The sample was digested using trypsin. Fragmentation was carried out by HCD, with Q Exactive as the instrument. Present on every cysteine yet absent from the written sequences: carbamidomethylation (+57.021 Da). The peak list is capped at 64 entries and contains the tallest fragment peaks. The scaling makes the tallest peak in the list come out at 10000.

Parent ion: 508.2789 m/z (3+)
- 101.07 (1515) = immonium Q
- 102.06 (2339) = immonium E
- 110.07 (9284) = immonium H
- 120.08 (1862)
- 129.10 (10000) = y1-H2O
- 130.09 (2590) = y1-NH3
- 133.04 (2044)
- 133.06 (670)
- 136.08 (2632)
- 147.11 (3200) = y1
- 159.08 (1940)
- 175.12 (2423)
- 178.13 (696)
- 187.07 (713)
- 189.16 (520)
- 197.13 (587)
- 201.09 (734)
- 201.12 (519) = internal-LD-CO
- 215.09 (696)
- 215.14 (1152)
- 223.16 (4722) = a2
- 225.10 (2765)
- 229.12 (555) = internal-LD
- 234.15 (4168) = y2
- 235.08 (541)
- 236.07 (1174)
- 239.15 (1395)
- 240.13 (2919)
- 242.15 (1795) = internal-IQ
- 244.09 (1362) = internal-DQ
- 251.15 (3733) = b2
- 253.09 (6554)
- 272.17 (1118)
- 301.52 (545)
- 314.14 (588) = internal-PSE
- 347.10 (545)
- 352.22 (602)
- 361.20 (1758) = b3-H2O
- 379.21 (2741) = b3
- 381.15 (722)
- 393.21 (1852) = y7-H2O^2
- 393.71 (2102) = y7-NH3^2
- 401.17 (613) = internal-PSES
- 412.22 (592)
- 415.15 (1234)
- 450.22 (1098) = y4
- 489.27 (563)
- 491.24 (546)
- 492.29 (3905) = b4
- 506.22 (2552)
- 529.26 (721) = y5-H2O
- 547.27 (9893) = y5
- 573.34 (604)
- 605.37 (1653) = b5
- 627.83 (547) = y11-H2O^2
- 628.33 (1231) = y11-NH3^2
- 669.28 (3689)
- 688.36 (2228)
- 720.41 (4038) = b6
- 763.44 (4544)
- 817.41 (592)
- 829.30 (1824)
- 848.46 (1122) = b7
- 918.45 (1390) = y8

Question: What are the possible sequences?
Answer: HIQLLDQKPSESK
Confidence: confident

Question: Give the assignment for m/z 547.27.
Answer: m/z 547.27 is labelled y5, which refers to the last 5 residues (PSESK), charge 1+.

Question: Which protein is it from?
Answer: Cell surface glycoprotein MUC18 (Q90880, Gallus gallus), residues 526 to 538 (shared; other genes: 8).

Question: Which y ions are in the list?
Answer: y1, y2, y4, y5 and y8.

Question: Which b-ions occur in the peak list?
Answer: b2, b3, b4, b5, b6 and b7.